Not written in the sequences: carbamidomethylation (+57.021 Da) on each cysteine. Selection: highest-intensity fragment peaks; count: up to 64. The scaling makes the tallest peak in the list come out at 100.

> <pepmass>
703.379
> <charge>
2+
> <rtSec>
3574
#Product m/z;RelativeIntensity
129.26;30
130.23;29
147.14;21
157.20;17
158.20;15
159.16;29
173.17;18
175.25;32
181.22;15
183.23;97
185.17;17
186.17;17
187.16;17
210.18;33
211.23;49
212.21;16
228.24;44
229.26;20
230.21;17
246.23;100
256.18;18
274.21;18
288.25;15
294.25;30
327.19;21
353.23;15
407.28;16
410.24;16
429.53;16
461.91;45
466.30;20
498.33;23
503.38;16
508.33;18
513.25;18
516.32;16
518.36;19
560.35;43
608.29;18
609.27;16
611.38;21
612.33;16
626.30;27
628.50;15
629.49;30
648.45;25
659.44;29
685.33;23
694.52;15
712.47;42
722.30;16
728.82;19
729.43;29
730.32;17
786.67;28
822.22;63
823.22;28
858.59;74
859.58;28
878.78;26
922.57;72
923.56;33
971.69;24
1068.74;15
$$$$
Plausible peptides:
* DGTPLPIGFTIM[Oxidation]K - high, 99%
Modified residues: oxidation on M12
Elemental formula: C64H104N14O19S
Calculated monoisotopic mass: 1404.7323 Da
Explained intensity: 29%
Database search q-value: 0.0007
Stretches of unproven order: D1-G2, P6-I7, G8-F9
Peaks accounted for: 246.23 a3, 922.57 y8, 461.91 y8^2, 712.47 y6, 923.56 y8 iso1, 294.25 y2, 129.26 y1-H2O, 147.14 y1, 466.30 b5-H2O, 518.36 y9^2, 274.21 b3, 173.17 b2, 256.18 b3-H2O, 508.33 y4, 407.28 y3, 353.23 b4-H2O

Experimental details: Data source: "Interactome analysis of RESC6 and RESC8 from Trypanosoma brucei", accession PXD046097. Species: Trypanosoma brucei. Experimental condition: strain: procyclic form 29-13; material: mitochondrial extract; extract: streptavidin pulldown of biotinylated proteins; genotype: parental (no TurboID). Cleavage enzyme: trypsin. Instrument: Orbitrap Fusion Lumos, HCD. Expect fragment mass errors of up to 0.5 m/z.